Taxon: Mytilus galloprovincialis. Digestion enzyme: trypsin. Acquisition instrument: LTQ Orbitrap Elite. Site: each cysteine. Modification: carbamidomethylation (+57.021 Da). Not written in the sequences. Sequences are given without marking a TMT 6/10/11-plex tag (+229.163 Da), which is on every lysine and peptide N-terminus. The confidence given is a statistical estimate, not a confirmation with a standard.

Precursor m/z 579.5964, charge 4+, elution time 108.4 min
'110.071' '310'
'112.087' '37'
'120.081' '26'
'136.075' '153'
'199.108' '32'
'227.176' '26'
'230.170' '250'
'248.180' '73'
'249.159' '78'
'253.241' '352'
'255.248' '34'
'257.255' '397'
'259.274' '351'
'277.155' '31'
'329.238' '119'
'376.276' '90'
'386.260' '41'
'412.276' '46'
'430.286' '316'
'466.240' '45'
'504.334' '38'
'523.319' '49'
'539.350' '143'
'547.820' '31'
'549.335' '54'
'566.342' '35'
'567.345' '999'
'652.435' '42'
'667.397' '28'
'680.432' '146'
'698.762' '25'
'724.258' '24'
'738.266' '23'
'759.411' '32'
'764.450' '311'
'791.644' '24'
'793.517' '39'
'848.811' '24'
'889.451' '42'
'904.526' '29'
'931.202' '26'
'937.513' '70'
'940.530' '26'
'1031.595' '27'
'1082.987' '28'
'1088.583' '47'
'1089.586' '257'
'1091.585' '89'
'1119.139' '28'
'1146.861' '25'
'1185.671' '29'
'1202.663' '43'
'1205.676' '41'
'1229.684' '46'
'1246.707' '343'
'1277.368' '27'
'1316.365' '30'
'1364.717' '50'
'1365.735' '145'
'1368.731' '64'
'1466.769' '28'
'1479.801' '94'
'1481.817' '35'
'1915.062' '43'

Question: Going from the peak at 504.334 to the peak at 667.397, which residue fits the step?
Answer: Between the peaks lies a gap of 163.063, matching tyrosine (Y), for which the residue mass is 163.063.

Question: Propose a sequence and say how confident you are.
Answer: VTHIIYIPTQRPYQK 99%

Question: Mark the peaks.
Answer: 110.07 is imm. H, 112.09 is imm. R-NH3, 136.08 is imm. Y, 199.11 is int. PT, 227.18 is int. II, 230.17 is tag ion, 249.16 is int. IY-CO, 277.16 is int. IY, 329.24 is b1, 376.28 is y1, 412.28 is b2-H2O, 430.29 is b2, 504.33 is y2, 539.35 is a3, 549.34 is b3-H2O, 567.35 is b3, 652.44 is a4, 667.40 is y3, 680.43 is b4, 764.45 is y4, 793.52 is b5, 1229.68 is y8-NH3, 1246.71 is y8

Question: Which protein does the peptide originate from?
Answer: long-chain-fatty-acid--CoA ligase (MGAL_10B058556, A0A8B6EWM2), residues 217 to 231.

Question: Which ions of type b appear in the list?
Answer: b1, b2, b3, b4 and b5.